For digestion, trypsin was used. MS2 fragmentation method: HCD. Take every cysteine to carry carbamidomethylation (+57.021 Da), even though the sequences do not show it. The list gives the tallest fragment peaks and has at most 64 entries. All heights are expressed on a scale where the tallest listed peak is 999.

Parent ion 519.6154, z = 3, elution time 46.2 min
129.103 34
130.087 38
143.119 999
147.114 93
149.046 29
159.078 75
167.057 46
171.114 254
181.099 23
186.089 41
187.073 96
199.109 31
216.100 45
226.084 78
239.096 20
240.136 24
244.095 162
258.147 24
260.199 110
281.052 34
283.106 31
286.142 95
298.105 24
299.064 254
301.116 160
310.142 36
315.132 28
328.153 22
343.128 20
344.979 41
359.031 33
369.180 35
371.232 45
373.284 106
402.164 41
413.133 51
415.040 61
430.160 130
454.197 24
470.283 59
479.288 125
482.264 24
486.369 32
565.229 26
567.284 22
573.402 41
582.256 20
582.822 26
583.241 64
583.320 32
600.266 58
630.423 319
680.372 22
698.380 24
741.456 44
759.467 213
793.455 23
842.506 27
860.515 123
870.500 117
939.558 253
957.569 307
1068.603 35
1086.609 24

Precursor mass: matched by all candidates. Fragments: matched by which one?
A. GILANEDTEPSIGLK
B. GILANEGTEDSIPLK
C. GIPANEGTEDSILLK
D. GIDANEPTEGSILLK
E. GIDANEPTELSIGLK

D fits best. Looking at matched b and y ions, we get 3 for A, 3 for B, 6 for C, 14 for D and 11 for E.

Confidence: very strong
Labelled peaks: y(1) = 147.114, y(2) = 260.199, y(3) = 373.284, y(4) = 486.369, y(5) = 573.402, y(6) = 630.423, y(7) = 759.467, y(8) = 860.515, y(9) = 957.569, y(9)++ = 479.288, y(10) = 1086.609, b(2) = 171.114, b(3) = 286.142, b(6) = 600.266, y(1)-H2O = 129.103, y(1)-NH3 = 130.087, y(7)-H2O = 741.456, y(7)-H2O++ = 371.232, y(8)-H2O = 842.506, y(9)-H2O = 939.558, y(9)-H2O++ = 470.283, y(10)-H2O = 1068.603, b(5)-NH3 = 454.197, b(6)-H2O = 582.256, b(6)-NH3 = 583.241, a(2) = 143.119, a(3) = 258.147, int. DA-CO = 159.078, int. PT-H2O = 181.099, int. AN = 186.089, int. DA = 187.073, int. PT = 199.109, int. NE-CO = 216.100, int. NE-H2O = 226.084, int. NE = 244.095, int. DAN = 301.116, int. EPT-H2O = 310.142, int. ANE = 315.132, int. EPT = 328.153, int. DANE = 430.160